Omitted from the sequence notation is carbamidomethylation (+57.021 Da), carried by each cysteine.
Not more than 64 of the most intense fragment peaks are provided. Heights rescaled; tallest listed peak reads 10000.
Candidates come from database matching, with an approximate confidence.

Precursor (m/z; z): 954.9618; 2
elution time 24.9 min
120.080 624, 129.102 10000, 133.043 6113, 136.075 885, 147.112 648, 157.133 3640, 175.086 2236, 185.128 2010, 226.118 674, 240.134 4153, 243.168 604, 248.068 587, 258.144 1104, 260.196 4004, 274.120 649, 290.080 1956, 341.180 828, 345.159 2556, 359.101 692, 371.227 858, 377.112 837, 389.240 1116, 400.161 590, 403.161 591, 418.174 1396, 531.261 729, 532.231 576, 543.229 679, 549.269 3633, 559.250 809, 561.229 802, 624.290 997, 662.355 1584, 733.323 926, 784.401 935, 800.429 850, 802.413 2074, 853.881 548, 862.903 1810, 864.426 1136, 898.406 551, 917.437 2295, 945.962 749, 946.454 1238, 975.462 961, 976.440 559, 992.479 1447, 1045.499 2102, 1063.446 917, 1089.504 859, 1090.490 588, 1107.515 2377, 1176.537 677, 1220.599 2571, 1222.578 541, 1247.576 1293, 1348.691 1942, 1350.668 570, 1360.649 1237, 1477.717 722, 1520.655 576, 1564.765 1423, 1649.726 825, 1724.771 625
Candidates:
  ALCSEKLDQW[Oxidation]LCEKL (very likely)
Modifications: oxidation on W10
Elemental formula: C82H133N21O27S2
Calculated mass: 1907.9121 Da
Precursor mass error: -1.6 ppm
Matched intensity: 75%
Source protein: Alpha-lactalbumin (LALBA, P00711)
Location: 128-142
Species: Bos taurus
Precursor neutral mass: 1907.909 Da
Peak annotations:
ion	m/z
Imm-C(cam)	133.043
internal EK-H2O	240.134
y2	260.196
a2	157.133
y4	549.269
y9	1220.599
b3	345.159
y8	1107.515
b8	917.437
b9	1045.499
b7	802.413
b2	185.128
internal CE	290.080
y10	1348.691
y13^2	862.903
y5	662.355
y7	992.479
y12	1564.765
internal CEK	418.174
b10	1247.576
parent-NH3^2	946.454
b11	1360.649
y6	864.426
y3	389.240
internal EK	258.144
b10^2	624.290
y7-NH3	975.462
b7-H2O	784.401
y8-H2O	1089.504
y3-H2O	371.227
internal CSE	377.112
b13	1649.726
internal LDQW[Oxidation]	559.250
b5	561.229
parent-H2O^2	945.962
y4-H2O	531.261
y11	1477.717
internal CSE-H2O	359.101
b5-H2O	543.229
internal LC	274.120
y2-NH3	243.168
internal LCE	403.161
internal CEK-H2O	400.161
y8-NH3	1090.490
internal CS	248.068

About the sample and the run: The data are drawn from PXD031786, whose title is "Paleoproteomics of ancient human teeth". Material from Homo sapiens was analysed. The sample: material: ancient tooth. Proteolysis was carried out with trypsin. Data acquired on Orbitrap Exploris 480.